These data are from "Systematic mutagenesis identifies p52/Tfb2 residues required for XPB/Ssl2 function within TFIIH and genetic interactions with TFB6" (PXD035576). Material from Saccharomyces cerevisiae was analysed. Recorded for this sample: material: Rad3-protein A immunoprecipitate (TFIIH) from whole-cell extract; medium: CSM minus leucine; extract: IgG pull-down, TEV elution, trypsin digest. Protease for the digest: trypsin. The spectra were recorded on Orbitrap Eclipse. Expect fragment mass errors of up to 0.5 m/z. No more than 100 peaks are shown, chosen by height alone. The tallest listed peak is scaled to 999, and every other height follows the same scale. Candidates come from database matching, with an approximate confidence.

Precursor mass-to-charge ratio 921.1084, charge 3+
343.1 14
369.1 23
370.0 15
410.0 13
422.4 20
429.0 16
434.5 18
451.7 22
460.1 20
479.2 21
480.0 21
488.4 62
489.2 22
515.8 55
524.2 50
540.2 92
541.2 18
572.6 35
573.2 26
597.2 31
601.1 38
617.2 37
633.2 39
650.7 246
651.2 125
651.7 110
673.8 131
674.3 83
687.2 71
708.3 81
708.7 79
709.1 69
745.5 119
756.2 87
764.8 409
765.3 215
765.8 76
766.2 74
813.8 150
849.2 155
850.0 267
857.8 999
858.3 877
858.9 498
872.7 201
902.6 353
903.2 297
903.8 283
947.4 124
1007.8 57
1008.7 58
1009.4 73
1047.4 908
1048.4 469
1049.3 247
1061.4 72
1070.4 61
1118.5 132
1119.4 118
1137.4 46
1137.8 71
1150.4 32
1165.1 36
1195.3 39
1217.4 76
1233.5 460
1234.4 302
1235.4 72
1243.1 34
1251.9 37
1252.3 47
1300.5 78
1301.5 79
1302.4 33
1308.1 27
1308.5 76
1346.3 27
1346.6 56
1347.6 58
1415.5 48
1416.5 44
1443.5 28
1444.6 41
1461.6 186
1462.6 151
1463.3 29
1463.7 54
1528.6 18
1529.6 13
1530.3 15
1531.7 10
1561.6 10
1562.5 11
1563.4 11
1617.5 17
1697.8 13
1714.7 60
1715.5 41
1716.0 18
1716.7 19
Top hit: GNRPDFTMQPGVDIN[Deamidated]GNSDGTVDILK
Est. probability: 0.95
Other candidates: none
PTMs: deamidation on N15; Precursor error: +0.3 ppm; Bond coverage: 15 of 25
Peak labels: 460.1 -> b8^2; 524.2 -> b9^2; 540.2 -> b5; 541.2 -> b5+i; 572.6 -> b10^2; 617.2 -> y12^2; 650.7 -> b12^2; 673.8 -> y13^2; 687.2 -> b6; 708.3 -> b13^2; 745.5 -> y7; 756.2 -> b14-NH3^2 or b14-H2O^2; 764.8 -> b14^2; 813.8 -> b15-NH3^2 or b15-H2O^2; 849.2 -> y17-NH3^2 or y17-H2O^2; 857.8 -> y17^2; 902.6 -> y25^3; 947.4 -> y9; 1047.4 -> b9; 1048.4 -> b9+i; 1061.4 -> y10; 1118.5 -> y11; 1119.4 -> y11+i; 1137.4 -> b22^2; 1233.5 -> y12; 1234.4 -> y12+i; 1300.5 -> b12; 1301.5 -> b12+i; 1308.1 -> b25^2; 1346.6 -> y13; 1347.6 -> y13+i; 1415.5 -> b13; 1416.5 -> b13+i; 1444.6 -> y14-NH3; 1461.6 -> y14; 1462.6 -> y14+i; 1528.6 -> b14; 1529.6 -> b14+i; 1714.7 -> y17; 1715.5 -> y17+i